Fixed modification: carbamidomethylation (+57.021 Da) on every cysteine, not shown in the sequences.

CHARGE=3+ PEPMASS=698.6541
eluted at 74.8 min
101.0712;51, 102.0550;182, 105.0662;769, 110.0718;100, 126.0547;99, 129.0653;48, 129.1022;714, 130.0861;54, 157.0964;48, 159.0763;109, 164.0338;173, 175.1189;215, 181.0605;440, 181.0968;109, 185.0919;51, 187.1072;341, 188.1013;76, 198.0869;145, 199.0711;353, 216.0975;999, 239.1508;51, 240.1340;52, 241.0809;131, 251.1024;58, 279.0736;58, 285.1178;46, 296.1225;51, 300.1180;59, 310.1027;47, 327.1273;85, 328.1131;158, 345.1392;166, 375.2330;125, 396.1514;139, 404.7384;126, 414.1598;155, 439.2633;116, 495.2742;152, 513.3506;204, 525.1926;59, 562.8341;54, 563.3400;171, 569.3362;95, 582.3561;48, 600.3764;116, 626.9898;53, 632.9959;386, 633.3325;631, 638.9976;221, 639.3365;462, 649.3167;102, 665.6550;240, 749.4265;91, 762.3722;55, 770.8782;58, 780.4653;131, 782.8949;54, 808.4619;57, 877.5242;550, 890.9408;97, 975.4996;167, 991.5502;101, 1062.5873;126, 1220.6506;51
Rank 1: SQESGGTESAANPT(ph)PSPIRK (60%); else SQESGGTESAANPTPS(ph)PIRK (40%)
Taxon: Homo sapiens
Fragment matches for the leading candidate: {"y4": 513.35, "y5": 600.38, "y8": 975.50, "b2": 216.10, "b3": 345.14, "y1-H2O": 129.10, "y1-NH3": 130.09, "y7-H3PO4": 780.47, "y8-H3PO4": 877.52, "y8-H3PO4 2+": 439.26, "y18-H3PO4 2+": 890.94, "b2-H2O": 198.09, "b2-NH3": 199.07, "b3-H2O": 327.13, "b3-NH3": 328.11, "b4-H2O": 414.16, "a2": 188.10, "immonium Q": 101.07, "immonium E": 102.06}

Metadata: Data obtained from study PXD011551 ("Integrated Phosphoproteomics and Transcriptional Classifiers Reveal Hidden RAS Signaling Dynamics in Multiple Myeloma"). Sample: Homo sapiens. Conditions of this sample: health: multiple myeloma; strain: AMO-1; extract: phosphopeptide enrichment (Fe3+-IMAC). Protease used: trypsin. Acquisition: HCD on Q Exactive Plus.